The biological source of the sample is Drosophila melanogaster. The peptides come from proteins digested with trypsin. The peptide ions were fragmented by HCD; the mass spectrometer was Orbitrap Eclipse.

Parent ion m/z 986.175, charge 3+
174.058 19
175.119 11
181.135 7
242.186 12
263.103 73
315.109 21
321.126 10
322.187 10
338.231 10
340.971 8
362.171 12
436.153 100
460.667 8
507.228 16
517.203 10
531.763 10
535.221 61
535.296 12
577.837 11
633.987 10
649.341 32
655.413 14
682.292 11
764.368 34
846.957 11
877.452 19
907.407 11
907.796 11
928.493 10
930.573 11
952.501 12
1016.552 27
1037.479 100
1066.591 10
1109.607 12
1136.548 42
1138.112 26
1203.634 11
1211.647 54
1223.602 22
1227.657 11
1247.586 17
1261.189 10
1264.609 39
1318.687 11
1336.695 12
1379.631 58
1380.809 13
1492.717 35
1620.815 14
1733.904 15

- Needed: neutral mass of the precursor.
  The m/z less the proton mass (1.00728), all multiplied by 3, is 2955.503 Da.

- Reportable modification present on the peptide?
  Yes, this peptide has acetylation on the N-terminus and carbamidomethylation on C18.

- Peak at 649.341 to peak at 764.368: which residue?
  The peaks are 115.027 apart, matching aspartate (D) with residue mass 115.027.

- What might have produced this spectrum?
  {"(ac)-MFDVFGSVKGLLKIDQVC(cam)IDNNVFR": 0.99}

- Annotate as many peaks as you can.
  b1 at 174.058, y1 at 175.119, int. LK at 242.186, int. FD at 263.103, b2 at 321.126, y2 at 322.187, int. FDV at 362.171, b3 at 436.153, a4 at 507.228, b4 at 535.221, y4 at 535.296, y5 at 649.341, b5 at 682.292, y6 at 764.368, b15^2 at 846.957, y7 at 877.452, b8-H2O at 907.407, y24^3 at 928.493, y16^2 at 952.501, y17^2 at 1016.552, y8 at 1037.479, y19^2 at 1109.607, y9 at 1136.548, y20^2 at 1138.112, y21^2 at 1211.647, b11 at 1223.602, y10-NH3 at 1247.586, y22^2 at 1261.189, y10 at 1264.609, y23^2 at 1318.687, b12 at 1336.695, y11 at 1379.631, y12 at 1492.717, y13 at 1620.815, y14 at 1733.904